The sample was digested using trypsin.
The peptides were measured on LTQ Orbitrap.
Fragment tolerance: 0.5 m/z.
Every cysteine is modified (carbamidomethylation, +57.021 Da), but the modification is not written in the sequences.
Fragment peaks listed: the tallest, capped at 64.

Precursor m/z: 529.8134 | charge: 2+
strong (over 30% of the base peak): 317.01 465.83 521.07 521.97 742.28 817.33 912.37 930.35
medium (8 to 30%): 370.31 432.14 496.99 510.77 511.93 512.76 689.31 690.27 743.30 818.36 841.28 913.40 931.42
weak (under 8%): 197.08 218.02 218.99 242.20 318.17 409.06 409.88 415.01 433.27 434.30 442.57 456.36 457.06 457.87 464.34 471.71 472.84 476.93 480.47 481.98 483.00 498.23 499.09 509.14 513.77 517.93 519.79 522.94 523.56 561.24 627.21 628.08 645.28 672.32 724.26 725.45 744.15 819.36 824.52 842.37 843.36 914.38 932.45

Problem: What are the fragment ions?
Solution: 218.02 y2, 242.20 b2, 317.01 y3, 370.31 b3, 409.06 y7 2+, 432.14 y4, 465.83 y8 2+, 498.23 b4, 499.09 b4 isotope, 521.07 precursor-H2O 2+, 561.24 y5, 627.21 b5, 689.31 y6, 724.26 b6-H2O, 742.28 b6, 743.30 b6 isotope, 817.33 y7, 818.36 y7 isotope, 841.28 b7, 842.37 b7 isotope, 912.37 b8, 930.35 y8, 931.42 y8 isotope

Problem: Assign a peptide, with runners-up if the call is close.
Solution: {"KLKQEDVAK": 0.99}

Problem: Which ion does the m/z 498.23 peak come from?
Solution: The ion at m/z 498.23 is b4, corresponding to the first 4 residues (KLKQ), charge 1+.

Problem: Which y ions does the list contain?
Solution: y2, y3, y4, y5, y6, y7 and y8.